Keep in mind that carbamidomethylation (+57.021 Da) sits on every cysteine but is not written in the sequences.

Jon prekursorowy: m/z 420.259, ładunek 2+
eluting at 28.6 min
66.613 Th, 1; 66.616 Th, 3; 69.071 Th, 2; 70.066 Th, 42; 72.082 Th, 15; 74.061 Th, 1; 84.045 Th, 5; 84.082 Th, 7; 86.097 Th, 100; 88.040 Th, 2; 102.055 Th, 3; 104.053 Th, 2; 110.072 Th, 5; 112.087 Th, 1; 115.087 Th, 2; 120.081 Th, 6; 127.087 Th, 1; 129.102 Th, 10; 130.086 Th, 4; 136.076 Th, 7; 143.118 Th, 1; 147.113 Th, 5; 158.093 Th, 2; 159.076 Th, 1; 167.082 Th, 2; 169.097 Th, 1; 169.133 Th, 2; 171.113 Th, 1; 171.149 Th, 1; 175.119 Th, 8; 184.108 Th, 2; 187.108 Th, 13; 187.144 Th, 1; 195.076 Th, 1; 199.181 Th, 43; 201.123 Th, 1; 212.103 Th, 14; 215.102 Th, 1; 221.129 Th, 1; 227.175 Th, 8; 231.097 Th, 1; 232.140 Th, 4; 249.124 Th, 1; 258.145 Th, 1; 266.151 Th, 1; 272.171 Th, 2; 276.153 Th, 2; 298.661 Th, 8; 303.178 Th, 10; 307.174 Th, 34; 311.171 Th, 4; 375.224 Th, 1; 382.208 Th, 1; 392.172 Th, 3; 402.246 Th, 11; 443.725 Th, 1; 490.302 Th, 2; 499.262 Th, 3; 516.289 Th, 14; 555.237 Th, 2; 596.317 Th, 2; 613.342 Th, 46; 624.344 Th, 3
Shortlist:
#1 IIPNVAGR, 0.99
Calculated mass: 838.5025 Da
Share of listed intensity explained: 77%
Backbone bonds with an ion: 6 of 7
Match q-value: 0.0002
From protein: General secretion pathway protein E, N-terminal domain protein (MXAN_4667, Q1D3E0)
Taxon: Myxococcus xanthus
Order not fixed by the main ion series: none
Fragment matches:
| m/z | ion |
|---|---|
| 70.066 | immonium P |
| 72.082 | immonium V |
| 86.097 | immonium L/I |
| 112.087 | immonium R-NH3 |
| 143.118 | internal VA-CO |
| 158.093 | y1-NH3 |
| 171.113 | internal VA |
| 175.119 | y1 |
| 184.108 | internal PN-CO |
| 199.181 | a2 |
| 212.103 | internal PN |
| 227.175 | b2 |
| 232.140 | y2 |
| 298.661 | y6-NH3²⁺ |
| 303.178 | y3 |
| 307.174 | y6²⁺ |
| 311.171 | internal PNV |
| 382.208 | internal PNVA |
| 402.246 | y4 |
| 499.262 | y5-NH3 |
| 516.289 | y5 |
| 596.317 | y6-NH3 |
| 613.342 | y6 |

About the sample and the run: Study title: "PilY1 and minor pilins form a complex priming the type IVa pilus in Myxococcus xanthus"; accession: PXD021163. The sample under study is from Myxococcus xanthus DK 1622. Sample conditions: strain: DK1622 derivative. The digest was prepared with trypsin. MS used: Q Exactive.